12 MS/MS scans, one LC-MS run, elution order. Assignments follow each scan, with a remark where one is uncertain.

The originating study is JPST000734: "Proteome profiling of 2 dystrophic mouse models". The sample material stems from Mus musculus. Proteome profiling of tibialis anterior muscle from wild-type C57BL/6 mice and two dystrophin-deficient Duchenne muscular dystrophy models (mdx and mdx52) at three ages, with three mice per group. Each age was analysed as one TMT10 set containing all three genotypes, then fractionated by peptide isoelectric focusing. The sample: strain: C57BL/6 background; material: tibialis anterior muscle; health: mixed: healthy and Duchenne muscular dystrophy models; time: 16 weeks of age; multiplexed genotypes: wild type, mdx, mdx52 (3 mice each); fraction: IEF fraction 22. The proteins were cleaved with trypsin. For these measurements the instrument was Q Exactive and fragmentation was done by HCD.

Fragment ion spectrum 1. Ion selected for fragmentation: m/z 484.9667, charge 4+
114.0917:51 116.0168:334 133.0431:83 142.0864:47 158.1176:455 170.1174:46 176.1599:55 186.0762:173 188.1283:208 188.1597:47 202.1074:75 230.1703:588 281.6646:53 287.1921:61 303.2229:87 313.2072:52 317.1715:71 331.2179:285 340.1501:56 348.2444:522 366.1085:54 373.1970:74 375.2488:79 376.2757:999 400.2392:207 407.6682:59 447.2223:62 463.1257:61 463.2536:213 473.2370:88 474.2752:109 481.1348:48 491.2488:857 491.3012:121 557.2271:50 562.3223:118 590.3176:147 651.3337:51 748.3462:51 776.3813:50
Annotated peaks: nothing assigned
What it could be: no peptide assigned
Observed mass: 1935.838 Da

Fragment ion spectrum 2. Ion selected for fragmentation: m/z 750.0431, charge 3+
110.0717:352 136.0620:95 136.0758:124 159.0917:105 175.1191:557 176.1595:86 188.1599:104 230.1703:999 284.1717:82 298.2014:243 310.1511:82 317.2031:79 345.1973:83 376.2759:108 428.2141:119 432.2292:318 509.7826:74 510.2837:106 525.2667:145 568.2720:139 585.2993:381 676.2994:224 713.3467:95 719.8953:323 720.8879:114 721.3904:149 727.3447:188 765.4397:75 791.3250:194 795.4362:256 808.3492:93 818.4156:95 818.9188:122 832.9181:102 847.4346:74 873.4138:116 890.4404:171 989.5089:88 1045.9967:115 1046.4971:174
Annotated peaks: 230.1703 -> intact tag | 175.1191 -> y1 | 585.2993 -> y5 | 432.2292 -> b2 | 795.4362 -> y7 | 676.2994 -> b4 | 791.3250 -> b5 | 727.3447 -> b8^2 | 721.3904 -> y10-NH3^2 isotope | 568.2720 -> y5-NH3 | 720.8879 -> y10-NH3^2 | 159.0917 -> imm(W) | 317.2031 -> b1
What it could be:
  [TMT6plex]-SDEDDW[Dioxidation]SK[TMT6plex]PLPPSER - 90%
Molecular formula: C91[13C]8H152N22[15N]2O35; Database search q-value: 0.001; Observed mass: 2247.107 Da

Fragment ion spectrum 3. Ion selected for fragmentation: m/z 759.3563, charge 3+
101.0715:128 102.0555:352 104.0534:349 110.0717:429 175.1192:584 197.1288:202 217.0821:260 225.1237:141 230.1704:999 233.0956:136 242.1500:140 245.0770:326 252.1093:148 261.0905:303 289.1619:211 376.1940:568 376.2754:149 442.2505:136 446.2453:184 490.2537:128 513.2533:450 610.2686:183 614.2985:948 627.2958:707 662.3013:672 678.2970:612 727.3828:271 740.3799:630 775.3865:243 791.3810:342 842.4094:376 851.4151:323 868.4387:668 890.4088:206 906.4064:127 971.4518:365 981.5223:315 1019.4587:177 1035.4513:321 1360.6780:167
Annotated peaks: 230.1704 -> intact tag | 627.2958 -> y5 | 662.3013 -> b4 | 868.4387 -> y7 | 740.3799 -> y6 | 175.1192 -> y1 | 376.1940 -> y3 | 513.2533 -> y4 | 110.0717 -> imm(H) | 102.0555 -> imm(E) | 104.0534 -> imm(M) | 245.0770 -> internal N[Deamidated]E | 851.4151 -> y7-NH3 | 981.5223 -> y8 | 217.0821 -> internal N[Deamidated]E-CO | 775.3865 -> b5 | 289.1619 -> y2 | 890.4088 -> b6 | 610.2686 -> y5-NH3 | 1019.4587 -> b7 | 252.1093 -> internal NH | 242.1500 -> internal IQ | 490.2537 -> b2 | 101.0715 -> imm(Q)
What it could be:
  [TMT6plex]-MEGDLN[Deamidated]EM[Oxidation]EIQLNHSNR - 90%
  [TMT6plex]-M[Oxidation]EGDLN[Deamidated]EMEIQLNHSNR - 5%
Molecular formula: C89[13C]4H151N26[15N]O35S2; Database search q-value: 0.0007; Observed mass: 2275.047 Da

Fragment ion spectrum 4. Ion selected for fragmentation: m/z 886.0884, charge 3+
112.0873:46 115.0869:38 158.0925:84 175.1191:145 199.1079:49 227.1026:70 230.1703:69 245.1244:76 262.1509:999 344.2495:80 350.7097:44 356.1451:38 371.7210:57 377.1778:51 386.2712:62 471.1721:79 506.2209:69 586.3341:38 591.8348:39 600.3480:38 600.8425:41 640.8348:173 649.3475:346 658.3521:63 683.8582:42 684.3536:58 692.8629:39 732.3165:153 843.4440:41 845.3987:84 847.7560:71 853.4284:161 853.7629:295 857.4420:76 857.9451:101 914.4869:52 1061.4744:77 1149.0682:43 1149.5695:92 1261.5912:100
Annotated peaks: 262.1509 -> y2 | 649.3475 -> b9-H3PO4^2 | 853.7629 -> precursor-H3PO4^3 isotope | 853.4284 -> precursor-H3PO4^3 | 732.3165 -> y6 | 175.1191 -> y1 | 857.9451 -> b13-H3PO4^2 isotope | 1261.5912 -> y11 | 1149.5695 -> b18-H3PO4^2 isotope | 158.0925 -> y1-NH3 | 845.3987 -> y7 | 471.1721 -> internal PEED | 1061.4744 -> y9 | 245.1244 -> y2-NH3 | 857.4420 -> b13-H3PO4^2 | 227.1026 -> internal EP | 230.1703 -> intact tag | 506.2209 -> y4 | 386.2712 -> b1 | 371.7210 -> b4-H3PO4^2 | 377.1778 -> y3 | 199.1079 -> internal PT | 112.0873 -> imm(R-NH3) | 1149.0682 -> b18-H3PO4^2 | 692.8629 -> b10-H3PO4^2 | 591.8348 -> b8-H3PO4^2 | 586.3341 -> b3-H3PO4 | 356.1451 -> internal PEE
What it could be:
  [TMT6plex]-RMS[Phospho]REPTLDSISELPEEDSR - 95%
Molecular formula: C103[13C]4H180N30[15N]O43PS; Observed mass: 2655.243 Da

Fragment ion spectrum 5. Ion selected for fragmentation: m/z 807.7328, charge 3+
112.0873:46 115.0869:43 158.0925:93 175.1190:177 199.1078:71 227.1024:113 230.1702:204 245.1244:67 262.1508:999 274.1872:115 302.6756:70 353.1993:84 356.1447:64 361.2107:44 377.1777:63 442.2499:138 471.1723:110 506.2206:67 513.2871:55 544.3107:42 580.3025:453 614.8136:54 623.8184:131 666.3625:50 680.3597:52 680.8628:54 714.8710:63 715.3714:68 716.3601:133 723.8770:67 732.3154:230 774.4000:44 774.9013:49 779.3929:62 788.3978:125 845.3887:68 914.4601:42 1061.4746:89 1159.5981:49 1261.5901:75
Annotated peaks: 262.1508 -> y2 | 580.3025 -> b8^2 | 732.3154 -> y6 | 230.1702 -> intact tag | 175.1190 -> y1 | 716.3601 -> b4-NH3 | 623.8184 -> b9^2 | 788.3978 -> b12^2 | 227.1024 -> internal EP | 471.1723 -> internal PEED | 158.0925 -> y1-NH3 | 1061.4746 -> y9 | 1261.5901 -> y11 | 199.1078 -> internal PT | 302.6756 -> b3^2 | 715.3714 -> b4-H2O | 723.8770 -> b11^2 | 506.2206 -> y4 | 245.1244 -> y2-NH3 | 356.1447 -> internal PEE | 377.1777 -> y3 | 714.8710 -> b11-H2O^2 | 779.3929 -> b12-H2O^2 | 614.8136 -> b9-H2O^2 | 680.8628 -> b10^2 isotope | 680.3597 -> b10^2 | 1159.5981 -> b8 | 112.0873 -> imm(R-NH3) | 361.2107 -> b1 | 914.4601 -> b6-NH3
What it could be:
  [TMT6plex]-MSREPTLDSISELPEEDSR with an M+1 precursor - 99%
Molecular formula: C97[13C]4H167N26[15N]O39S; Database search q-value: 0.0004; Observed mass: 2420.177 Da (M+1 peak)

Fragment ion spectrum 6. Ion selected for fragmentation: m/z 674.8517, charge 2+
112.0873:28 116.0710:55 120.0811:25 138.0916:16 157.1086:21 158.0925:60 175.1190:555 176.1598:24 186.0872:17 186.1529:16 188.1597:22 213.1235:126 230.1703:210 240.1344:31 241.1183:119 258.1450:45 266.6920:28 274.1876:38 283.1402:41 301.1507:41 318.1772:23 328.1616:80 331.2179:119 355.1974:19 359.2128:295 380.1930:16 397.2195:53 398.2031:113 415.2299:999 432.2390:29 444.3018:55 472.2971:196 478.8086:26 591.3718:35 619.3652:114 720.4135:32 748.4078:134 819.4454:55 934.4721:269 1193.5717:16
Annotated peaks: 415.2299 -> y3 | 175.1190 -> y1 | 359.2128 -> b1 | 934.4721 -> b6 | 230.1703 -> intact tag | 472.2971 -> b2 | 748.4078 -> b4 | 213.1235 -> internal PE[Methyl]-CO | 331.2179 -> a1 | 241.1183 -> internal PE[Methyl] | 619.3652 -> b3 | 398.2031 -> y3-NH3 | 158.0925 -> y1-NH3 | 444.3018 -> a2 | 819.4454 -> b5 | 397.2195 -> y3-H2O | 301.1507 -> y5^2 | 591.3718 -> a3 | 720.4135 -> a4 | 112.0873 -> imm(R-NH3) | 120.0811 -> imm(F) | 318.1772 -> y2 | 157.1086 -> y1-H2O
What it could be:
  [TMT6plex]-ELFEADPE[Methyl]R - 90%
Molecular formula: C57[13C]4H94N13[15N]O20; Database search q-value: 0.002; Observed mass: 1347.689 Da

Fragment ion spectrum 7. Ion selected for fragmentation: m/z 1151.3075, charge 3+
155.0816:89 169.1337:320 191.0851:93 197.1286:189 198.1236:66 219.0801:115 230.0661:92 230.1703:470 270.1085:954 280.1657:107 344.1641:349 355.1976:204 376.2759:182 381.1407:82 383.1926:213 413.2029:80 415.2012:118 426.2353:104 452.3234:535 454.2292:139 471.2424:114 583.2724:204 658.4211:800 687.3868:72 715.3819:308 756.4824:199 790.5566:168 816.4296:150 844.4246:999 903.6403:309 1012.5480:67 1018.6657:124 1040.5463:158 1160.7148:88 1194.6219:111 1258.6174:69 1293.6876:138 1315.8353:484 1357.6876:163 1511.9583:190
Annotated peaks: 844.4246 -> b4 | 270.1085 -> internal PGD | 658.4211 -> y8^2 | 452.3234 -> y4^2 | 1315.8353 -> y8 | 230.1703 -> intact tag | 344.1641 -> internal PVM[Oxidation] | 169.1337 -> internal PV-CO | 903.6403 -> y4 | 715.3819 -> b3 | 383.1926 -> internal PGDL | 583.2724 -> internal QK[Succinyl]EP | 756.4824 -> y10^2 | 1511.9583 -> y10 | 197.1286 -> internal PV | 376.2759 -> y1 | 790.5566 -> y3 | 1357.6876 -> b9 | 1040.5463 -> b6 | 816.4296 -> a4 | 454.2292 -> internal PGDLA | 1293.6876 -> b9-CH4SO | 1018.6657 -> y5 | 415.2012 -> internal PVM[Oxidation]A | 219.0801 -> internal M[Oxidation]A | 471.2424 -> b5^2 | 1194.6219 -> b8-CH4SO | 191.0851 -> internal M[Oxidation]A-CO | 155.0816 -> internal PG | 413.2029 -> internal PSLD | 687.3868 -> a3 | 1258.6174 -> b8 | 1012.5480 -> a6
What it could be:
  [TMT6plex]-EQK[Succinyl]EPVM[Oxidation]AVPGDLAEPVPSLDLGK[TMT6plex]K[TMT6plex] with an M+1 precursor - 90%
Molecular formula: C145[13C]12H259N32[15N]3O48S; Observed mass: 3450.901 Da (M+1 peak)

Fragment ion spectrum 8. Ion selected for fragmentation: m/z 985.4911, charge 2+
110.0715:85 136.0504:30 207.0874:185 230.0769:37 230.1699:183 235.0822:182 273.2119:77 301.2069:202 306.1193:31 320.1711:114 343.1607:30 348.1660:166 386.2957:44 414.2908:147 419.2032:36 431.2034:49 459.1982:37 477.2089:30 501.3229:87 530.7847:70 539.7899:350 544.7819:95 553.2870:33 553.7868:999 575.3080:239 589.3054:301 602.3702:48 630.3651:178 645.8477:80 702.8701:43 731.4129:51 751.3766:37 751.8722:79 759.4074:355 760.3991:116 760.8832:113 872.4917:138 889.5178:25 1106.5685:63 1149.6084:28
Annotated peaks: 553.7868 -> b8^2 | 759.4074 -> b5 | 589.3054 -> b9^2 | 301.2069 -> b1 | 207.0874 -> internal D[Dehydrated]H-CO | 230.1699 -> intact tag | 235.0822 -> internal D[Dehydrated]H | 630.3651 -> b4 | 348.1660 -> internal LD[Dehydrated]H | 414.2908 -> b2 | 872.4917 -> b6 | 544.7819 -> b8-H2O^2 | 501.3229 -> b3 | 110.0715 -> imm(H) | 645.8477 -> b10^2 | 751.8722 -> b12-NH3^2 | 273.2119 -> a1 | 1106.5685 -> b8 | 731.4129 -> a5 | 602.3702 -> a4 | 386.2957 -> a2 | 702.8701 -> b11^2 | 230.0769 -> internal ND | 751.3766 -> b12-H2O^2 | 419.2032 -> internal LD[Dehydrated]HA | 306.1193 -> internal D[Dehydrated]HA | 343.1607 -> internal LND | 477.2089 -> internal ELD[Dehydrated]H
What it could be:
  [TMT6plex]-AISEELD[Dehydrated]HALNDMTSI - 85%
  something else - 15%
Molecular formula: C81[13C]4H137N20[15N]O30S; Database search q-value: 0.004; Observed mass: 1968.968 Da

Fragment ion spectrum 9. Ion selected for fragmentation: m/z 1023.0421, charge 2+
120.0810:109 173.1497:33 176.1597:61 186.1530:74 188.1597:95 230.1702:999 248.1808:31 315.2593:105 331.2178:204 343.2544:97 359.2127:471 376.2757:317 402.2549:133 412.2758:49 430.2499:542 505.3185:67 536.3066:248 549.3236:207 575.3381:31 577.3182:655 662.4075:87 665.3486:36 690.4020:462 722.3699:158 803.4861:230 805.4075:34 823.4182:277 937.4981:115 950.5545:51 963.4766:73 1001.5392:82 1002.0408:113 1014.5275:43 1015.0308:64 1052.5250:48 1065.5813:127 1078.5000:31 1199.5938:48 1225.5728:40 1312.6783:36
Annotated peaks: 230.1702 -> intact tag | 577.3182 -> b3 | 430.2499 -> b2 | 359.2127 -> b1 | 690.4020 -> b4 | 376.2757 -> y1 | 823.4182 -> y5 | 536.3066 -> y2 | 803.4861 -> b5 | 549.3236 -> a3 | 331.2178 -> a1 | 722.3699 -> y4 | 402.2549 -> a2 | 1065.5813 -> b7 | 120.0810 -> imm(F) | 662.4075 -> a4 | 950.5545 -> b6 | 665.3486 -> y3 | 805.4075 -> y5-H2O
What it could be:
  [TMT6plex]-EAFLLFDRTGEC[Carbamidomethyl]K[TMT6plex] with an M+1 precursor - 90%
Molecular formula: C86[13C]8H148N20[15N]2O26S; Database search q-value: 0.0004; Observed mass: 2044.070 Da (M+1 peak)

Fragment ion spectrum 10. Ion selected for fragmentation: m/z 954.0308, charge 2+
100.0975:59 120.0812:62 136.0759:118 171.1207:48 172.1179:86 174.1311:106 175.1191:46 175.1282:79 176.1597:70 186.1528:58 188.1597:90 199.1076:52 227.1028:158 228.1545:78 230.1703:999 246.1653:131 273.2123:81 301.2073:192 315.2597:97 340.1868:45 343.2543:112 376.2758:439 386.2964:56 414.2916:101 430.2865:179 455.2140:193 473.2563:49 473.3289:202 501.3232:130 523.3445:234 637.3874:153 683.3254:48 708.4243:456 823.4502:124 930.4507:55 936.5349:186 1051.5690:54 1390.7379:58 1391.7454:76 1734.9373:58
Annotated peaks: 230.1703 -> intact tag | 708.4243 -> y4 | 376.2758 -> y1 | 523.3445 -> y2 | 473.3289 -> a3 | 936.5349 -> y6 | 430.2865 -> b2 | 637.3874 -> y3 | 501.3232 -> b3 | 823.4502 -> y5 | 343.2543 -> b1 | 315.2597 -> a1 | 120.0812 -> imm(F) | 1051.5690 -> y7
What it could be:
  [TMT6plex]-LSAP[Oxidation]ELDIDANFK[TMT6plex] - 70%
  something else - 30%
Observed mass: 1906.047 Da

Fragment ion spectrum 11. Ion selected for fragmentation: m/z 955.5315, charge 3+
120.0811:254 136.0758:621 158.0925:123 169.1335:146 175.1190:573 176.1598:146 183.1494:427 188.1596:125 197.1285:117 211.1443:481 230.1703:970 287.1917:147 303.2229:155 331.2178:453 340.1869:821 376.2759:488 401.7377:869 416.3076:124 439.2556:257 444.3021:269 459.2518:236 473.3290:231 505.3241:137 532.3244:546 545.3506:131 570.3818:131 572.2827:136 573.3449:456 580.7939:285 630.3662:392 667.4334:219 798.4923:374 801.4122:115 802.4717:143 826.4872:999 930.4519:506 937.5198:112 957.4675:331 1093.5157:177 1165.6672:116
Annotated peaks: 826.4872 -> b6 | 230.1703 -> intact tag | 401.7377 -> y6^2 | 340.1869 -> internal PLE | 175.1190 -> y1 | 532.3244 -> y4 | 211.1443 -> internal PL | 573.3449 -> b3 | 331.2178 -> b1 | 183.1494 -> internal PL-CO | 630.3662 -> b4 | 798.4923 -> a6 | 580.7939 -> y9^2 | 444.3021 -> b2 | 439.2556 -> internal VPLE | 120.0811 -> imm(F) | 459.2518 -> y7^2 | 303.2229 -> a1 | 169.1335 -> internal PV-CO | 802.4717 -> y6 | 572.2827 -> y9-NH3^2 | 545.3506 -> a3 | 416.3076 -> a2 | 158.0925 -> y1-NH3 | 197.1285 -> internal PV | 1165.6672 -> b9
What it could be:
  [TMT6plex]-TLEGPVPLEVIVIDQN[Deamidated]DNRPIFR - 90%
  [TMT6plex]-TLEGPVPLEVIVIDQ[Deamidated]NDNRPIFR - 10%
Molecular formula: C126[13C]4H211N32[15N]O39; Observed mass: 2863.573 Da

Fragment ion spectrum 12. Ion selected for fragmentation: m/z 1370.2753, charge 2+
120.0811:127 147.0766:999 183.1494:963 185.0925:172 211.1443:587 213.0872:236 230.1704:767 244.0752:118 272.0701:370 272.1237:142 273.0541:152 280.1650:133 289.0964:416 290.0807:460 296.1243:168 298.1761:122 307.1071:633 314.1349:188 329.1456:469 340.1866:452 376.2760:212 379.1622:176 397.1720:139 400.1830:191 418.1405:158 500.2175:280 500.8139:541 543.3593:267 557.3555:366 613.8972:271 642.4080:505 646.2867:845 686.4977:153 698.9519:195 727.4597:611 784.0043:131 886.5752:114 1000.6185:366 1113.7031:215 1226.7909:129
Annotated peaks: 147.0766 -> y1 | 646.2867 -> y5 | 230.1704 -> intact tag | 307.1071 -> y2 | 727.4597 -> b10^2 | 290.0807 -> y2-NH3 | 340.1866 -> internal PIE | 289.0964 -> y2-H2O | 1000.6185 -> b5 | 500.2175 -> internal PIEC[Carbamidomethyl] | 1113.7031 -> b6 | 314.1349 -> internal PDT | 296.1243 -> internal PDT-H2O | 418.1405 -> y3-H2O | 686.4977 -> b2 | 784.0043 -> b11^2 | 1226.7909 -> b7 | 886.5752 -> b4
What it could be:
  [TMT6plex]-VK[TMT6plex]AENIIGLGLPDTTIPIEC[Carbamidomethyl]Q - 99%
Molecular formula: C116[13C]8H209N27[15N]2O37S; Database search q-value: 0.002; Observed mass: 2738.536 Da